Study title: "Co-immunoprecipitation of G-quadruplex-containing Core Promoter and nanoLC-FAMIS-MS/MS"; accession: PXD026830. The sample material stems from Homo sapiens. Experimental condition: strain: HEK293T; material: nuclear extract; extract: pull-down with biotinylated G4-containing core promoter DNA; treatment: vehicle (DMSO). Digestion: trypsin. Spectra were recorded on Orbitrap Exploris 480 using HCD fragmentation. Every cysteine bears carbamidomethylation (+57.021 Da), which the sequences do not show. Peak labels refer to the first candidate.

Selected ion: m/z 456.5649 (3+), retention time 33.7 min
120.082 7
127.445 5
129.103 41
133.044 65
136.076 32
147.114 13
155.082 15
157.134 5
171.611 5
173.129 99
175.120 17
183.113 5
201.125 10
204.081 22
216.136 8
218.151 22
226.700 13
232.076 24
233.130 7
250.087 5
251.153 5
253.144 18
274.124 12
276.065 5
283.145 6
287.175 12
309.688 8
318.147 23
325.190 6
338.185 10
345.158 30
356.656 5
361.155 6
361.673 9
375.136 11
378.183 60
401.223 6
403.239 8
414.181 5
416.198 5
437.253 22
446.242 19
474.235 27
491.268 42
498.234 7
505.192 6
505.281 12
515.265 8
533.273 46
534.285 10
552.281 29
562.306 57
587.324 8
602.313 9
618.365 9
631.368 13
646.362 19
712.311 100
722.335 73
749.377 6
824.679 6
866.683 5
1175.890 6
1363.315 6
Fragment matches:
147.114 → y(1) +K
218.151 → y(2) +A
378.183 → y(3) +C
491.268 → y(4) +L
562.306 → y(5) +A
722.335 → y(6) +C
361.673 → y(6)++
216.136 → b(2) +SK
533.273 → b(5) +GPY
646.362 → b(6) +I
129.103 → y(1)-H2O
201.125 → y(2)-NH3
361.155 → y(3)-NH3
515.265 → b(5)-H2O
505.281 → a(5)
618.365 → a(6)
318.147 → internal GPY
416.198 → internal ALCA
446.242 → internal KGPY
505.192 → internal CALC
133.044 → imm C(cam)
136.076 → imm Y
Putative IDs:
1) SKGPYICALCAK (very strong)
Modifications: only the fixed ones | Calculated mass: 1366.6737 Da | Precursor mass error: -0.6 ppm | Intensity explained: 48% | Bonds covered: 8 of 11 | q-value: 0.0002 | Source protein: Myc-associated zinc finger protein (MAZ, P56270) | Organism: Homo sapiens | Precursor neutral mass: 1366.673 Da